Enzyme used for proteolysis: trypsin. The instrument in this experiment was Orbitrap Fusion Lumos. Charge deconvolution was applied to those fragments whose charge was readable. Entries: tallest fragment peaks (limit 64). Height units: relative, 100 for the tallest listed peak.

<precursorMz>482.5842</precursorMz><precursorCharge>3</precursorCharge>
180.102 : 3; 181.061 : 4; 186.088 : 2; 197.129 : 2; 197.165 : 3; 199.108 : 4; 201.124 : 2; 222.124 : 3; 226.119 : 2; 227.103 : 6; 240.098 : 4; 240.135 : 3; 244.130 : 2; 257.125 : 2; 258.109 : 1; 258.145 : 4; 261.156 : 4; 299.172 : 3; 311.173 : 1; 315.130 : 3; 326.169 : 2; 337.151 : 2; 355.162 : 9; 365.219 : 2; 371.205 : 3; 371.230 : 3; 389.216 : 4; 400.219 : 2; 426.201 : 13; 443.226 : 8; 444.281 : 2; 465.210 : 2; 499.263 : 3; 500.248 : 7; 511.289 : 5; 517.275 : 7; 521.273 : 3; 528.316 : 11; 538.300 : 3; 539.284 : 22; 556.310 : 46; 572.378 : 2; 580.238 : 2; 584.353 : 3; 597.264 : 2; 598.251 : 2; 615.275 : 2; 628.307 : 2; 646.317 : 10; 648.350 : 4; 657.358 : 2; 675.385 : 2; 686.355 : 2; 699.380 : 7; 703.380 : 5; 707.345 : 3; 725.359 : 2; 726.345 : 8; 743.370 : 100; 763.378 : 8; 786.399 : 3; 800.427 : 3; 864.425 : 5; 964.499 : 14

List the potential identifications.
KEANLFPEQQNK (99%)

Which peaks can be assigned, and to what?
[(261.156, "y2"), (389.216, "y3"), (517.275, "y4"), (646.317, "y5"), (743.370, "y6"), (258.145, "b2"), (443.226, "b4"), (556.310, "b5"), (703.380, "b6"), (800.427, "b7"), (244.130, "y2-NH3"), (371.205, "y3-H2O"), (499.263, "y4-H2O"), (500.248, "y4-NH3"), (628.307, "y5-H2O"), (725.359, "y6-H2O"), (726.345, "y6-NH3"), (240.135, "b2-H2O"), (311.173, "b3-H2O"), (426.201, "b4-NH3"), (538.300, "b5-H2O"), (539.284, "b5-NH3"), (686.355, "b6-NH3"), (528.316, "a5"), (675.385, "a6"), (186.088, "internal-AN"), (199.108, "internal-PE-CO"), (227.103, "internal-PE"), (240.098, "internal-EQ-H2O"), (257.125, "internal-QQ"), (258.109, "internal-EQ"), (299.172, "internal-ANL"), (315.130, "internal-EAN"), (337.151, "internal-PEQ-H2O"), (355.162, "internal-PEQ"), (597.264, "internal-PEQQN")]

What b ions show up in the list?
b2, b4, b5, b6 and b7.

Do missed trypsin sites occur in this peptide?
Uncut after K1; total 1.

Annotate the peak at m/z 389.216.
Ion y3 is the peak at m/z 389.216: the last 3 residues (QNK), charge 1+.

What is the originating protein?
Large ribosomal subunit protein eL6A (RPL6A, Q02326), residues 117 to 128.